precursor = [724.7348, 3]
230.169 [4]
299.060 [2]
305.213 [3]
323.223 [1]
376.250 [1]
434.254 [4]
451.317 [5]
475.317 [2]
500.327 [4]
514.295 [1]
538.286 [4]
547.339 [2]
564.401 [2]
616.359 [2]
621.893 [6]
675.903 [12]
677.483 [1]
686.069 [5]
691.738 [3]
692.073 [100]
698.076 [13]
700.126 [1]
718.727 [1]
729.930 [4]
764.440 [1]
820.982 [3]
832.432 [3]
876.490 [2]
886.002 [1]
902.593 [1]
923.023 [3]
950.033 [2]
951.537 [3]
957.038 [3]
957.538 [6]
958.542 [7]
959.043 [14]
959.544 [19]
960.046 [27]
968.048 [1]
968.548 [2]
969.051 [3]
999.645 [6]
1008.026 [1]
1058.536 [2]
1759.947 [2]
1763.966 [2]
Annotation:
451.317 → y1+
564.401 → y2+
677.483 → y3+
902.593 → y5+
999.645 → y6+
500.327 → y6++
621.893 → y8++
729.930 → y10++
434.254 → b1+
547.339 → b2+
764.440 → y11-H3PO4++
820.982 → y12-H3PO4++
616.359 → b3-H3PO4+
832.432 → b5-H3PO4+
538.286 → b7-H3PO4++
692.073 → precursor-H3PO4+++
718.727 → precursor-H2O+++
305.213 → intact tag
Putative peptide: (tmtpro)-EIS(ph)SESRPPQILK(tmtpro), fairly confident
Formula: C80[13C]14H161N20[15N]4O31P
Calculated mass: 2171.1848 Da
Intensity explained: 51%
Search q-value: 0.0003
Stretches of unproven order: S4-E5, S6-R7, P9-Q10

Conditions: Recorded for this sample: fraction: 1. Digested with trypsin. Peptides were fragmented with HCD.